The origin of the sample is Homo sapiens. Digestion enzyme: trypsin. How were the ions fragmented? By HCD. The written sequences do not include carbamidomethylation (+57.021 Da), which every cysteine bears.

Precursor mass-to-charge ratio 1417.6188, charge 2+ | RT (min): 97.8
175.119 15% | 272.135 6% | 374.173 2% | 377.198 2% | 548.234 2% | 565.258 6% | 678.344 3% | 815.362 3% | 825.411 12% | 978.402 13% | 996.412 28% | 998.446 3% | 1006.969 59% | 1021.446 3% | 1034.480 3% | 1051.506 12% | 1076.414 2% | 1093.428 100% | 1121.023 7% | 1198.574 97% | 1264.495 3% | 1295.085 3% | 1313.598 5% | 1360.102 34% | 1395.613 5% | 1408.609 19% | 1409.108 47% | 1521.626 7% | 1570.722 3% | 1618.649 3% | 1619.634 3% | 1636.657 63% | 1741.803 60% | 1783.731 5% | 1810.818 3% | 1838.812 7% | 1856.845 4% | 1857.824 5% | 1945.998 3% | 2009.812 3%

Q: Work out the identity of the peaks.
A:
mz,ion
175.119,y_1
377.198,y_3
565.258,y_5
678.344,y_6
825.411,y_7
1051.506,y_9
1198.574,y_10
1313.598,y_11
1741.803,y_16
1856.845,y_17
1006.969,y_18++
1121.023,y_20++
1360.102,y_24++
978.402,b_8
1093.428,b_9
1264.495,b_11
1521.626,b_14
1636.657,b_15
1783.731,b_16
2009.812,b_18
548.234,y_5-NH3
1034.480,y_9-NH3
1838.812,y_17-H2O
1618.649,b_15-H2O
1619.634,b_15-NH3
996.412,b_18-H2O++
1408.609,parent-H2O++
1409.108,parent-NH3++
272.135,internal DR
374.173,internal FPE

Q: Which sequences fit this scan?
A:
#1 DMMSEIDRDGNGTVDFPEFLGMMAR (0.99)

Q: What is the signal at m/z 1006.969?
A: That's y_18++ at m/z 1006.969, in other words the last 18 residues (RDGNGTVDFPEFLGMMAR), charge 2+.

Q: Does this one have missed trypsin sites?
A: Yes: after R8 (1 in all).

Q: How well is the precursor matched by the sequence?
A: Calculated m/z: 1417.6163; error: +1.8 ppm.